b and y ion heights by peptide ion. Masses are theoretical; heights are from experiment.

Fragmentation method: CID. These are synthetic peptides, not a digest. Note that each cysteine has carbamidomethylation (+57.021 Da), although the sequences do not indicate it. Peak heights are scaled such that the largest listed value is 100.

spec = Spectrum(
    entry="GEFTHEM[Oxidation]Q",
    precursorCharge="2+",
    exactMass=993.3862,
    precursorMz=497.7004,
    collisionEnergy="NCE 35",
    data=[(147.076,18.3,"y(1)"),(187.071,25.0,"b(2)"),(294.112,11.7,"y(2)"),(334.140,10.0,"b(3)"),(404.668,96.7,"y(6)^2+"),(423.154,10.0,"y(3)"),(424.666,13.3,"b(7)^2+"),(435.187,10.0,"b(4)"),(469.190,3.3,"y(7)^2+"),(560.213,20.0,"y(4)"),(572.246,13.3,"b(5)"),(661.261,33.3,"y(5)"),(701.289,15.0,"b(6)"),(808.329,75.0,"y(6)"),(848.324,100.0,"b(7)")]
)

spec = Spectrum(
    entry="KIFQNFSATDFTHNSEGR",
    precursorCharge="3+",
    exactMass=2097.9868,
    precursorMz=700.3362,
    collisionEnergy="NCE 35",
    data=[(232.140,9.0,"y(2)"),(242.186,2.0,"b(2)"),(259.160,1.0,"b(4)^2+"),(350.162,12.0,"y(6)^2+"),(361.183,3.0,"y(3)"),(389.255,3.0,"b(3)"),(400.686,6.0,"y(7)^2+"),(448.215,9.0,"y(4)"),(468.751,1.0,"b(8)^2+"),(474.220,21.0,"y(8)^2+"),(517.313,2.0,"b(4)"),(519.274,1.0,"b(9)^2+"),(531.734,6.0,"y(9)^2+"),(562.258,26.0,"y(5)"),(576.788,2.0,"b(10)^2+"),(582.257,8.0,"y(10)^2+"),(617.776,3.0,"y(11)^2+"),(631.356,1.0,"b(5)"),(650.322,3.0,"b(11)^2+"),(661.292,17.0,"y(12)^2+"),(734.826,11.0,"y(13)^2+"),(769.375,8.0,"b(13)^2+"),(778.425,6.0,"b(6)"),(791.848,26.0,"y(14)^2+"),(800.365,17.0,"y(7)"),(826.397,10.0,"b(14)^2+"),(855.877,14.0,"y(15)^2+"),(865.457,3.0,"b(7)"),(869.913,4.0,"b(15)^2+"),(929.411,100.0,"y(16)^2+"),(934.434,34.0,"b(16)^2+"),(936.494,7.0,"b(8)"),(947.433,9.0,"y(8)"),(962.945,4.0,"b(17)^2+"),(985.953,55.0,"y(17)^2+"),(1037.542,2.0,"b(9)"),(1062.460,7.0,"y(9)"),(1152.568,17.0,"b(10)"),(1163.508,5.0,"y(10)"),(1234.545,4.0,"y(11)"),(1299.637,3.0,"b(11)"),(1321.577,4.0,"y(12)"),(1400.684,4.0,"b(12)")]
)

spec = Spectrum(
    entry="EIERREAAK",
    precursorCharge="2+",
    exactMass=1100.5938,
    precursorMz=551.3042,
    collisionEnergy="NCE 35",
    data=[(218.150,4.0,"y(2)"),(243.134,29.0,"b(2)"),(264.642,2.0,"b(4)^2+"),(287.669,3.0,"y(5)^2+"),(289.187,21.0,"y(3)"),(342.693,11.0,"b(5)^2+"),(365.720,5.0,"y(6)^2+"),(372.177,26.0,"b(3)"),(407.214,4.0,"b(6)^2+"),(418.230,31.0,"y(4)"),(430.241,13.0,"y(7)^2+"),(478.251,32.0,"b(8)^2+"),(486.783,58.0,"y(8)^2+"),(528.278,100.0,"b(4)"),(574.331,5.0,"y(5)"),(684.379,18.0,"b(5)"),(730.432,39.0,"y(6)"),(813.421,24.0,"b(6)"),(859.474,29.0,"y(7)"),(884.458,3.0,"b(7)"),(955.496,32.0,"b(8)"),(972.559,12.0,"y(8)")]
)

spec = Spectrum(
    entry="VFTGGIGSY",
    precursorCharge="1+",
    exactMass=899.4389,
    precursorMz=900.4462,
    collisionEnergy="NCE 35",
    data=[(326.135,6.2,"y(3)"),(348.192,3.1,"b(3)"),(439.219,12.3,"y(4)"),(462.235,15.4,"b(5)"),(496.240,15.4,"y(5)"),(553.262,33.8,"y(6)"),(575.319,100.0,"b(6)"),(632.340,33.8,"b(7)"),(654.309,98.4,"y(7)"),(719.372,83.1,"b(8)"),(801.378,7.7,"y(8)")]
)

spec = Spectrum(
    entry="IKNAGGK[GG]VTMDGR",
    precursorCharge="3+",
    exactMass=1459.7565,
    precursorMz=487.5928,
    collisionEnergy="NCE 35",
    data=[(175.119,1.0,"y(1)"),(232.140,27.0,"y(2)"),(242.186,9.0,"b(2)"),(242.648,3.0,"b(5)^2+"),(271.158,1.0,"b(6)^2+"),(290.131,5.0,"y(5)^2+"),(339.666,4.0,"y(6)^2+"),(347.167,17.0,"y(3)"),(356.229,6.0,"b(3)"),(392.227,21.0,"b(7)^2+"),(427.266,32.0,"b(4)"),(441.761,85.0,"b(8)^2+"),(460.735,7.0,"y(7)^2+"),(478.208,32.0,"y(4)"),(517.756,11.0,"y(9)^2+"),(541.309,5.0,"b(6)"),(553.275,12.0,"y(10)^2+"),(557.805,14.0,"b(10)^2+"),(579.255,100.0,"y(5)"),(610.296,58.0,"y(11)^2+"),(615.319,30.0,"b(11)^2+"),(674.344,28.0,"y(12)^2+"),(678.324,30.0,"y(6)"),(783.447,9.0,"b(7)"),(882.516,4.0,"b(8)")]
)

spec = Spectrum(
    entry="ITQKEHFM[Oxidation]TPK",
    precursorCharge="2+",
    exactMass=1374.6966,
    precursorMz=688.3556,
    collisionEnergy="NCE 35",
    data=[(215.139,5.5,"b(2)"),(244.166,27.3,"y(2)"),(343.198,5.5,"b(3)"),(345.213,18.2,"y(3)"),(388.692,3.6,"y(6)^2+"),(453.213,5.5,"y(7)^2+"),(471.293,12.7,"b(4)"),(492.249,21.8,"y(4)"),(516.253,3.6,"b(8)^2+"),(517.260,23.6,"y(8)^2+"),(566.776,10.9,"b(9)^2+"),(581.290,32.7,"y(9)^2+"),(600.335,69.1,"b(5)"),(615.303,23.6,"b(10)^2+"),(631.814,100.0,"y(10)^2+"),(639.317,81.8,"y(5)"),(737.394,32.7,"b(6)"),(776.376,96.4,"y(6)"),(884.462,23.6,"b(7)"),(905.419,92.7,"y(7)"),(1031.498,23.6,"b(8)"),(1033.514,45.5,"y(8)"),(1132.546,47.3,"b(9)"),(1161.572,10.9,"y(9)")]
)

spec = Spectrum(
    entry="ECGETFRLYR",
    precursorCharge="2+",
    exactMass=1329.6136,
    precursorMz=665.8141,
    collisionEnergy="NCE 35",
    data=[(338.182,5.0,"y(2)"),(347.102,1.0,"b(3)"),(377.722,1.0,"y(5)^2+"),(428.245,24.0,"y(6)^2+"),(451.266,9.0,"y(3)"),(492.767,2.0,"y(7)^2+"),(521.277,9.0,"y(8)^2+"),(601.293,100.0,"y(9)^2+"),(607.367,1.0,"y(4)"),(754.436,2.0,"y(5)"),(855.484,3.0,"y(6)"),(880.362,5.0,"b(7)"),(993.446,3.0,"b(8)"),(1156.509,16.0,"b(9)")]
)